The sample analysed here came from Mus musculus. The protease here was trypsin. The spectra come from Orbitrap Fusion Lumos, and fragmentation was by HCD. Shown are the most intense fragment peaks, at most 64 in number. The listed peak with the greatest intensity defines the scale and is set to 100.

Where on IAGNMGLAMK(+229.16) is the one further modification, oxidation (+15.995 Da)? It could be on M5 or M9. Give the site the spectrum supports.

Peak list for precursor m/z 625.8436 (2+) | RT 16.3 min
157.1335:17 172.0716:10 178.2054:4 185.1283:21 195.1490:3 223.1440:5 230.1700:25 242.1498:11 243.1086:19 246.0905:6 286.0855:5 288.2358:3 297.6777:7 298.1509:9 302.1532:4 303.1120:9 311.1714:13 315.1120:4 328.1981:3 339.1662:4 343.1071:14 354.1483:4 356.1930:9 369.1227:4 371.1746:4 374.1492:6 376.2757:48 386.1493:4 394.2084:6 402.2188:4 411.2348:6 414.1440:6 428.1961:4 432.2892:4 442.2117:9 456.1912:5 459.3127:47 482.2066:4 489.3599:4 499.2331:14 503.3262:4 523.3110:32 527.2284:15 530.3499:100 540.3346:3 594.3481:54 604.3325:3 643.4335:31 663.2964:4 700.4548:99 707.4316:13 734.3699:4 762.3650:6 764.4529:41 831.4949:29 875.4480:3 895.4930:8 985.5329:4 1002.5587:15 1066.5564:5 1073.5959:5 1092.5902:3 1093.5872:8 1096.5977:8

ion(s): y2 at 523.3110, y3 at 594.3481 and y5 at 764.4529 | fits: M9 | does not fit: M5. IAGNMGLAM(+15.99)K(+229.16), with M9 as the site.

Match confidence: 99%
Fragment annotation: 157.13 -> a2, 185.13 -> b2, 230.17 -> tag ion, 242.15 -> b3, 243.11 -> internal AGN, 302.15 -> internal MGL, 303.11 -> internal GNM, 328.20 -> a4, 339.17 -> b4-NH3, 356.19 -> b4, 374.15 -> internal AGNM, 376.28 -> y1, 459.31 -> y2-CH4SO, 523.31 -> y2, 527.23 -> b6-NH3, 530.35 -> y3-CH4SO, 594.35 -> y3, 643.43 -> y4-CH4SO, 700.45 -> y5-CH4SO, 707.43 -> y4, 764.45 -> y5, 831.49 -> y6-CH4SO, 895.49 -> y6, 1002.56 -> y8-CH4SO, 1066.56 -> y8, 1073.60 -> y9-CH4SO